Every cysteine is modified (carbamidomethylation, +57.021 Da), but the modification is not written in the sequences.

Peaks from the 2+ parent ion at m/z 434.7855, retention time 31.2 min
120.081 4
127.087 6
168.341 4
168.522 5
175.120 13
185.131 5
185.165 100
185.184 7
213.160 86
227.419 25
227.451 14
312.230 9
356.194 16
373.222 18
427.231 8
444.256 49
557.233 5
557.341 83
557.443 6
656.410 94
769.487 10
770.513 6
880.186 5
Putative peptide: VLVLAPTR
Confidence: 99%
Precursor mass error: +2.6 ppm; Matched intensity: 84%; Backbone bonds with an ion: 6 of 7; Neutral mass: 867.556 Da; Residues the ladder does not order: P6-T7
Labelled peaks: a2 = 185.165; y6 = 656.410; b2 = 213.160; y5 = 557.341; y4 = 444.256; y3 = 373.222; y3-NH3 = 356.194; y1 = 175.120; y7 = 769.487; b3 = 312.230; y4-NH3 = 427.231

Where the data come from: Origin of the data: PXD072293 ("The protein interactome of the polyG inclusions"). The sample under study is from Homo sapiens. The sample: strain: HEK293T; material: cells; genotype: nuclear polyG-EGFP overexpression; treatment: transfection with polyG-EGFP plasmid; time: 48 hours post transfection; extract: purified sarcosyl-insoluble inclusion fraction. Digestion: trypsin. Instrument = timsTOF Pro; fragmentation = HCD.